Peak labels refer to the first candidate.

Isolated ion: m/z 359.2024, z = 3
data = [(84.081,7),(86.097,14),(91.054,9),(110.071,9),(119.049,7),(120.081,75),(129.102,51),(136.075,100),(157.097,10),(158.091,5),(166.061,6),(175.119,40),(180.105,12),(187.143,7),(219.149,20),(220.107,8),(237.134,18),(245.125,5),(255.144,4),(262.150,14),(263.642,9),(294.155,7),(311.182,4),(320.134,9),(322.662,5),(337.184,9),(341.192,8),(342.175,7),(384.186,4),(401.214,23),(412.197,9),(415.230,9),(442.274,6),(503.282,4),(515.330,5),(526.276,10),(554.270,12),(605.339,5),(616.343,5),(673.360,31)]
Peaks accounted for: {"175.119": "y1+", "401.214": "y3+", "616.343": "y5+", "673.360": "y6+", "337.184": "y6++", "415.230": "y8++", "158.091": "y1-NH3+", "384.186": "y3-NH3+", "219.149": "a2+", "84.081": "imm(K-NH3)", "120.081": "imm(F)"}
Best candidate: FVGVGSKPER
Chance of being right: 99%
Modified residues: none; Chemical formula: C48H78N14O14; Mass error: +2.9 ppm; Cleavages seen: 5 of 9; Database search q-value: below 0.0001; Protein match: Vitellogenin (MEDL_8662, A0A8S3QDI8); Protein's organism: Mytilus edulis; Precursor neutral mass: 1074.585 Da

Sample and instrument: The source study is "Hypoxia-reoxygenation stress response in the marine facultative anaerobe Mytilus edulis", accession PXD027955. The sample is from Mytilus edulis. Sample conditions: material: digestive gland mitochondria; extract: phosphoprotein enrichment; treatment: hypoxia-reoxygenation (10 min anoxia, 15 min reoxygenation). Protein digestion was performed with trypsin. Instrument used: Q Exactive.